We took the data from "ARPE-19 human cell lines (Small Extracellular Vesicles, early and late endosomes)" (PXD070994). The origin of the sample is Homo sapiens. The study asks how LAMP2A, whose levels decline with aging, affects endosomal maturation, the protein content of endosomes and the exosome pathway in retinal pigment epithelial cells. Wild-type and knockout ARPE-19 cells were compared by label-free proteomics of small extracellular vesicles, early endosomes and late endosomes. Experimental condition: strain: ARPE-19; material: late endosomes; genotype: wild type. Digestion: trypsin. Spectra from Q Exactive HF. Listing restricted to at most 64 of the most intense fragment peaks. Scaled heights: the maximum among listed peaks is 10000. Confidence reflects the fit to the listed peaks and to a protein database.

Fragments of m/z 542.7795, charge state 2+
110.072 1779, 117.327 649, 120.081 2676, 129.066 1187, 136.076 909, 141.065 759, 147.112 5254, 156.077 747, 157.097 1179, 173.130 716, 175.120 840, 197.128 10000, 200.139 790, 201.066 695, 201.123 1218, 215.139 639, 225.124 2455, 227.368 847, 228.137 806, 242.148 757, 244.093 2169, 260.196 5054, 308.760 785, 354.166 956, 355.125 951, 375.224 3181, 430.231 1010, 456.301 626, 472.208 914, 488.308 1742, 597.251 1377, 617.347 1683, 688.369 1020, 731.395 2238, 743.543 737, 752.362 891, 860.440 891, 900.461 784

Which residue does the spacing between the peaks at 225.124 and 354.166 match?
Gap 129.042: glutamate (E), residue mass 129.043.

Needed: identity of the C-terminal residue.
Lysine (K)

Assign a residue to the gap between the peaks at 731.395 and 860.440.
Observed difference: 129.045. Matching residue: glutamate (E). Residue mass: 129.043.

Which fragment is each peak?
y1 +K = 147.112, y2 +L = 260.196, y3 +D = 375.224, y4 +L = 488.308, y5 +E = 617.347, y6 +N = 731.395, y7 +E = 860.440, b2 +(-17.03)-QL = 225.124, b3 +E = 354.166, b5 +NE = 597.251, a2 = 197.128, internal EN = 244.093

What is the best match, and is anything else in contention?
(-17.03)-QLENELDLK, 0.99

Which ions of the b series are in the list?
b2, b3 and b5.

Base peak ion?
The m/z 197.128 peak is a2, meaning the first 2 residues (QL), charge 1+, minus CO.

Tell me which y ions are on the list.
y1, y2, y3, y4, y5, y6 and y7.